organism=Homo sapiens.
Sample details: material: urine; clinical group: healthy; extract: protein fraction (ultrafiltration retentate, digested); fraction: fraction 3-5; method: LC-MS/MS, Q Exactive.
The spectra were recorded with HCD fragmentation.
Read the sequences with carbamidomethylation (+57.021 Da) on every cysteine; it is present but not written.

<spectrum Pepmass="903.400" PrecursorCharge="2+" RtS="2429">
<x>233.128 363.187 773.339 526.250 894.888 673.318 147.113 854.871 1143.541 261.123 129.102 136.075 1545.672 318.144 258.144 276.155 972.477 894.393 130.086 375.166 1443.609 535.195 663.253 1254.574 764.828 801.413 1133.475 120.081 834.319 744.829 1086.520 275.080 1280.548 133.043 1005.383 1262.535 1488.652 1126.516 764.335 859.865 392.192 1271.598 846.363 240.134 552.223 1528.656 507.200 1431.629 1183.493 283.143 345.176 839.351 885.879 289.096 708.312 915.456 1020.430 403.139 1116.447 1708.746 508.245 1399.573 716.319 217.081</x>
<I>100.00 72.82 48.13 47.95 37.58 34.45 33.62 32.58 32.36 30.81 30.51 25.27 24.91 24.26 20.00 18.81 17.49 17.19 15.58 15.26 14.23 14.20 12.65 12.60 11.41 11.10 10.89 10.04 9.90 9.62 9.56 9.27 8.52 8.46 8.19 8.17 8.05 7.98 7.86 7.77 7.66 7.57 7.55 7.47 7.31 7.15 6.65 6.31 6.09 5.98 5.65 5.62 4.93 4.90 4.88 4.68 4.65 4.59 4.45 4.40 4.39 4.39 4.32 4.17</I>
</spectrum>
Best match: PYGGCQGNGNKFYSEK
Estimated probability: 0.99
Formula: C78H112N22O26S
Calculated mass: 1804.7839 Da
Share of listed intensity explained: 93%
Cleavages seen: 15 of 15
From protein: Protein AMBP (AMBP, P02760)
Protein positions: 316-331
Stretches of unproven order: none
Assignments:
| m/z | ion |
|---|---|
| 120.081 | imm F |
| 129.102 | y1-18 |
| 130.086 | y1-17 |
| 133.043 | imm C(cam) |
| 136.075 | imm Y |
| 147.113 | y1 |
| 217.081 | int(SE) |
| 233.128 | a2 |
| 258.144 | y2-18 |
| 261.123 | b2 |
| 275.080 | int(GGC) |
| 276.155 | y2 |
| 289.096 | int(CQ) |
| 318.144 | b3 |
| 345.176 | y3-18 |
| 363.187 | y3 |
| 375.166 | b4 |
| 403.139 | int(GGCQ) |
| 507.200 | a5 |
| 526.250 | y4 |
| 535.195 | b5 |
| 663.253 | b6 |
| 673.318 | y5 |
| 716.319 | y12^2 |
| 744.829 | y13^2 |
| 764.335 | y14-18^2 |
| 764.828 | y14-17^2 |
| 773.339 | y14^2 |
| 801.413 | y6 |
| 834.319 | b8 |
| 846.363 | y15-17^2 |
| 854.871 | y15^2 |
| 894.393 | p-18^2 |
| 894.888 | p-17^2 |
| 915.456 | y7 |
| 972.477 | y8 |
| 1005.383 | b10 |
| 1086.520 | y9 |
| 1116.447 | b11-17 |
| 1126.516 | y10-17 |
| 1133.475 | b11 |
| 1143.541 | y10 |
| 1254.574 | y11-17 |
| 1262.535 | b12-18 |
| 1271.598 | y11 |
| 1280.548 | b12 |
| 1431.629 | y12 |
| 1443.609 | b13 |
| 1488.652 | y13 |
| 1528.656 | y14-17 |
| 1545.672 | y14 |
| 1708.746 | y15 |